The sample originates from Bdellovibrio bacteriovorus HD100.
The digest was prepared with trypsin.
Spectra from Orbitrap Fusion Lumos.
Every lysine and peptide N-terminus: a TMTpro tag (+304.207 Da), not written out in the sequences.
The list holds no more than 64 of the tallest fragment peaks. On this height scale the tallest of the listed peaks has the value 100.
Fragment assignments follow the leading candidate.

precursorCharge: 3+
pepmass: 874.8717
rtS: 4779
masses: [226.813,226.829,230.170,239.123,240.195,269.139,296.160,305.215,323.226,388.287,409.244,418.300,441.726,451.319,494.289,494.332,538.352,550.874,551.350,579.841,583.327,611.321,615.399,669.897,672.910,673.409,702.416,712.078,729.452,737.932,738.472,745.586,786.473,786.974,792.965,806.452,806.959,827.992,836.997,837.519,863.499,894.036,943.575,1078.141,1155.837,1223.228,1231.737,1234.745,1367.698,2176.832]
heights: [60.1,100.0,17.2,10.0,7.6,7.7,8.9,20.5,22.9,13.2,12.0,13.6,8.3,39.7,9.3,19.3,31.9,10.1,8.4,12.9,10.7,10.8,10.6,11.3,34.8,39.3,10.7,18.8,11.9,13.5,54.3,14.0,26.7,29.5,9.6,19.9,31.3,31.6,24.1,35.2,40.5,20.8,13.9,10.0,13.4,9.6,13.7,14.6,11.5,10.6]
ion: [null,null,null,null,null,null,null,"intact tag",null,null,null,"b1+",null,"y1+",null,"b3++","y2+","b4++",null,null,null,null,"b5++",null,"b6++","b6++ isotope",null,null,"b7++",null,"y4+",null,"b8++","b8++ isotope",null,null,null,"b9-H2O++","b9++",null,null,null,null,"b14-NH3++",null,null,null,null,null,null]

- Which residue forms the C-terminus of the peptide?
  K, lysine.

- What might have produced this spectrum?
  1) IKHLEDLNTLVSLSK, probability 0.99

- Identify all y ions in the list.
  y1, y2 and y4.

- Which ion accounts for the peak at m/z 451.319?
  m/z 451.319 is labelled y1+, which refers to the last residue (K), charge 1+.

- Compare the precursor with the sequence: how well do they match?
  A theoretical m/z of 874.8719 puts the error at -0.2 ppm.